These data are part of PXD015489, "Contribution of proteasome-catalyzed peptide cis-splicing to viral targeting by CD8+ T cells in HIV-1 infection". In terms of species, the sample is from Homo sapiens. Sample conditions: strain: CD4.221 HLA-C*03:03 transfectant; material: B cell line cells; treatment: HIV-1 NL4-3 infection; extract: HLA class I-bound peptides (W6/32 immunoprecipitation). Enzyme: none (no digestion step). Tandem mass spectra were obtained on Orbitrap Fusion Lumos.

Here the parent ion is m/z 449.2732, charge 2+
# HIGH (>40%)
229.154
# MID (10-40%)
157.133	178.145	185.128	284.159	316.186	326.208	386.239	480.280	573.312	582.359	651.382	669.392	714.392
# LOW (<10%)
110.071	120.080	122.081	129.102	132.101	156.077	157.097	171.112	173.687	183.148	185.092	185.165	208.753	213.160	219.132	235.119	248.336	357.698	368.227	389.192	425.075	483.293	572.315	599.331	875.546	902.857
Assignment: KAVSPVSPL, firm, 99%
PTMs: none | Molecular formula: C41H72N10O12 | Theoretical neutral mass: 896.5331 Da | Intensity explained: 53% | Cleavages seen: 5 of 8 | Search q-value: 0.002 | Protein: Spermatogenesis-associated protein 31A1 (SPATA31A1, Q5TZJ5) | Residues: 1313-1321 | Organism: Homo sapiens | Observed mass: 896.532 Da
Peak identities: 132.101 y1 +L, 229.154 y2 +P, 316.186 y3 +S, 386.239 b4, 483.293 b5 +P, 582.359 b6 +V, 669.392 b7 +S, 368.227 b4-18, 651.382 b7-18, 157.097 SP-28 internal, 171.112 AV internal, 185.092 SP internal, 284.159 VSP internal